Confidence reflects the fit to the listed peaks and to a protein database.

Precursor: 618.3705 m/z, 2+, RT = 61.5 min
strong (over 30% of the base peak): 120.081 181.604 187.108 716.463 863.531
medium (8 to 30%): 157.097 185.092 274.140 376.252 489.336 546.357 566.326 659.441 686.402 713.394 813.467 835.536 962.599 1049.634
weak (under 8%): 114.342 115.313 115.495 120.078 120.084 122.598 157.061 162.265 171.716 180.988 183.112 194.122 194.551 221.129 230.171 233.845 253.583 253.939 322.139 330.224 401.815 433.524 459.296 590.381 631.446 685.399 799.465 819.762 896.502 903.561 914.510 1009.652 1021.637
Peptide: (tmtpro)-ALGLGFVSPA
Est. probability: 99%
Calculated mass: 1234.7246 Da
Precursor mass error: +1.5 ppm
Backbone bonds with an ion: 8 of 9
Protein: ATP synthase mitochondrial F1 complex assembly factor 1 (Atpaf1, Q811I0)
Species: Mus musculus
Precursor neutral mass: 1234.726 Da
Order not fixed by the main ion series: P9-A10
Annotated peaks: 120.081 (F immonium) | 157.097 (internal SP-28) | 185.092 (internal SP) | 187.108 (y(2)) | 274.140 (y(3)) | 376.252 (b(1)) | 489.336 (b(2)) | 546.357 (b(3)) | 631.446 (a(4)) | 659.441 (b(4)) | 716.463 (b(5)) | 835.536 (a(6)) | 863.531 (b(6)) | 962.599 (b(7)) | 1021.637 (a(8)) | 1049.634 (b(8))

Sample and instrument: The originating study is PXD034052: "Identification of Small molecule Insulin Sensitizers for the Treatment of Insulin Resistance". Species: Mus musculus. Sample conditions: multiplex: pooled TMTpro-16plex channels of mixed experimental conditions. Peptides were generated by digestion with trypsin. For these measurements the instrument was Orbitrap Eclipse and fragmentation was done by HCD.